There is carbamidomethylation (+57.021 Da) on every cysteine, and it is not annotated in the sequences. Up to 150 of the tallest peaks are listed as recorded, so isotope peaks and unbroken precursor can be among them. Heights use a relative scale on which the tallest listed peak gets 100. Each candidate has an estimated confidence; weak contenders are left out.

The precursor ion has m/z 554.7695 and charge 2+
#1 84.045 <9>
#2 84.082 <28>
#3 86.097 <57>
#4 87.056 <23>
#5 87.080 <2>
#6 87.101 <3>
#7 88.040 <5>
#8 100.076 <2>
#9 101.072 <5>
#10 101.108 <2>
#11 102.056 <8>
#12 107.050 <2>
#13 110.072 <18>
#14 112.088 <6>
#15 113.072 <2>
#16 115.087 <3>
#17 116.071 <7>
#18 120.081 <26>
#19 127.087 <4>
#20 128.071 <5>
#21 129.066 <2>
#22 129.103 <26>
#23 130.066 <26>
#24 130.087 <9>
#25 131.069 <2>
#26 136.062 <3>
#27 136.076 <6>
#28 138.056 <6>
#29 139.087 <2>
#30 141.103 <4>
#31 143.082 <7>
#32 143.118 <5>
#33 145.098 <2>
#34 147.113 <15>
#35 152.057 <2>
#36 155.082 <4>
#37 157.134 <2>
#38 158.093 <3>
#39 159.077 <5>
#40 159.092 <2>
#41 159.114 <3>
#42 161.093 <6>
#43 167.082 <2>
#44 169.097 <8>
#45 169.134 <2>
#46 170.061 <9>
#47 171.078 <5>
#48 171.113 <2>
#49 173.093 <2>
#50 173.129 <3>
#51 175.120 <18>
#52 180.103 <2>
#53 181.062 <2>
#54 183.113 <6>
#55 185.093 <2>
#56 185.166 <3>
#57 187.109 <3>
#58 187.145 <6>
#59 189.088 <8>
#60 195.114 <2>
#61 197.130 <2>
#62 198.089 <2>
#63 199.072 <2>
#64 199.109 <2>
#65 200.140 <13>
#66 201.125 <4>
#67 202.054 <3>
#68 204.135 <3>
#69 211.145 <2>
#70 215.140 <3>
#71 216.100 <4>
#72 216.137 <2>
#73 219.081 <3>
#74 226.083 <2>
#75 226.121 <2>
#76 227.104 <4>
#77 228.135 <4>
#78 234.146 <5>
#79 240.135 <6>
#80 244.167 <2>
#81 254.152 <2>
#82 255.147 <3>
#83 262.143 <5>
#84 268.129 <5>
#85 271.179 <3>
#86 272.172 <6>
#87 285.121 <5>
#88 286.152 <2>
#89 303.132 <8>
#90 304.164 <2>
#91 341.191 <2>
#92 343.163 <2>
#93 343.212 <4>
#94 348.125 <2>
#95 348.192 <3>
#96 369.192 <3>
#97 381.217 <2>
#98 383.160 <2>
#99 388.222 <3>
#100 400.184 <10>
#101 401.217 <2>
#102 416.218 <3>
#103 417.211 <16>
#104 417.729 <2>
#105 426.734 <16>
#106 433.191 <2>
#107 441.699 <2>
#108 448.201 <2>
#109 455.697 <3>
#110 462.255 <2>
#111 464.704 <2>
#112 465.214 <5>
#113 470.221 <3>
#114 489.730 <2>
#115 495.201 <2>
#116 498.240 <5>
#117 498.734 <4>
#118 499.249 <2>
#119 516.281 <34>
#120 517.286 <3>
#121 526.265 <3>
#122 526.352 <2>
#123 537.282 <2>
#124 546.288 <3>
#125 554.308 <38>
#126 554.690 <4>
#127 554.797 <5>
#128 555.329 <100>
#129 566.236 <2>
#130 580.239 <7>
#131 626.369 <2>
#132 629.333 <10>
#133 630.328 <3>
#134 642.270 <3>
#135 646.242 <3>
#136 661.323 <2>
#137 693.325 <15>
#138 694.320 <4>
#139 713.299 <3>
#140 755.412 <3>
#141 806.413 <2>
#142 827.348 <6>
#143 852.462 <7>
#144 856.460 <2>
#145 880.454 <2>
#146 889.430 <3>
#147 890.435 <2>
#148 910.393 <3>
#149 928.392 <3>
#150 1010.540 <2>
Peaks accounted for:
147.113: y1
204.135: y2
465.214: y4
580.239: y5
693.325: y6
806.413: y7
189.088: b2
303.132: b3
416.218: b4
129.103: y1-H2O
130.087: y1-NH3
187.109: y2-NH3
401.217: y4-CH4SO
856.460: y8-CH4SO
171.078: b2-H2O
285.121: b3-H2O
161.093: a2
388.222: a4
343.163: LDN internal
84.082: immonium K-NH3
86.097: immonium L/I
87.056: immonium N
88.040: immonium D
101.108: immonium K
87.101: immonium L/I isotope
Call: STNILDNM[Oxidation]GK [firm]
Modifications: oxidation on M8; Monoisotopic mass: 1107.5230 Da; Species: Homo sapiens; Measured neutral mass: 1107.524 Da; Residues whose order the peaks leave open: S1-T2, N7-M8

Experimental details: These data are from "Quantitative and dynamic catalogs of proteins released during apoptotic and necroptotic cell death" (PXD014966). Sample: Homo sapiens. Urea denaturation and sonication, DTT reduction, iodoacetamide alkylation, LysC/trypsin overnight digestion, C18 StageTip cleanup; label-free LC-MS/MS on Orbitrap instruments. Recorded for this sample: time: 7 h; method: label-free. Digestion: trypsin. Fragmentation was carried out by HCD.